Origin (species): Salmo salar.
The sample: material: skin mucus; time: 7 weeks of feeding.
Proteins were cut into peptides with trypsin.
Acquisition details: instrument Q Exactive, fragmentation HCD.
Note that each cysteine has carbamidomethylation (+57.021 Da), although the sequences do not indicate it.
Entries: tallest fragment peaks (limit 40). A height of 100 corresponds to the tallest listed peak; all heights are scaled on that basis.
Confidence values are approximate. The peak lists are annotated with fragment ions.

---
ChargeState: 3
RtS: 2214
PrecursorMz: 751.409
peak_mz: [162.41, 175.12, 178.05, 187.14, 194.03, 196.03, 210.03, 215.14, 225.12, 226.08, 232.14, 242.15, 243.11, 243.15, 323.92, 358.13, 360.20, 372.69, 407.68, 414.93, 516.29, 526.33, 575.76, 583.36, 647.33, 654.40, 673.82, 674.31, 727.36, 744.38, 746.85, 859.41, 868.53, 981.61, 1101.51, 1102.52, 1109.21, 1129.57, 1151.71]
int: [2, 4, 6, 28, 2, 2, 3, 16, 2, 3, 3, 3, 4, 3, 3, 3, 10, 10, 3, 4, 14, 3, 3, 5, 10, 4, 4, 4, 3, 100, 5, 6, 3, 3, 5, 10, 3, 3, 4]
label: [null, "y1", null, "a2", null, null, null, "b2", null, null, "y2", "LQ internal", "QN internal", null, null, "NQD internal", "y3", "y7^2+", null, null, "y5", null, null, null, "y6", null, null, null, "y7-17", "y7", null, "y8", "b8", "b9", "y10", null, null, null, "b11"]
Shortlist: {"TILQNKVAIGINQDPMGVQGR": "confident"}
Modified residues: none | Calculated mass: 2251.2107 Da | Explained intensity: 75% | Backbone bonds with an ion: 11 of 20 | Species: Salmo salar | Precursor neutral mass: 2251.205 Da | Residues whose order the peaks leave open: T1-I2, L3-A8, G10-I11, N12-Q13, G17-V18